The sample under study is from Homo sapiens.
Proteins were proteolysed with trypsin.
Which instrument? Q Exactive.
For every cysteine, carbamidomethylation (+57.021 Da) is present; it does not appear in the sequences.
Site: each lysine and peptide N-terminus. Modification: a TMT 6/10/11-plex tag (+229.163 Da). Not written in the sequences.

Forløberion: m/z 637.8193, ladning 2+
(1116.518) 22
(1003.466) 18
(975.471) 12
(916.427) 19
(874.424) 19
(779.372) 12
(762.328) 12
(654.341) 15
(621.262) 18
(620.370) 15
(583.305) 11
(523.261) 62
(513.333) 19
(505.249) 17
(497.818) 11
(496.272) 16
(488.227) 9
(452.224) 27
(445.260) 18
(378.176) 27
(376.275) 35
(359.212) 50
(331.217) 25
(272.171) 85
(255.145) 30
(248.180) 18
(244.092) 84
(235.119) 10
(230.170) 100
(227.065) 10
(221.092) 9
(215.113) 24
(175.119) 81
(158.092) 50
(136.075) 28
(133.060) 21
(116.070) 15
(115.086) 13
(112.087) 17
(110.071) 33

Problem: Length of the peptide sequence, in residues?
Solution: Peptide length = 9 residues.

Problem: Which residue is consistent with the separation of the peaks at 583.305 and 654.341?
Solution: The match is alanine (A): gap 71.036, residue mass 71.037.

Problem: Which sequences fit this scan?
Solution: EHSAYGEPR - almost certain

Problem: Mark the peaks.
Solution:
175.119	y1
272.171	y2
779.372	y7
916.427	y8
359.212	b1
496.272	b2
583.305	b3
654.341	b4
874.424	b6
1003.466	b7
158.092	y1-NH3
255.145	y2-NH3
331.217	a1
975.471	a7
221.092	int(YG)
110.071	immonium H
112.087	immonium R-NH3
136.075	immonium Y
230.170	cleaved tag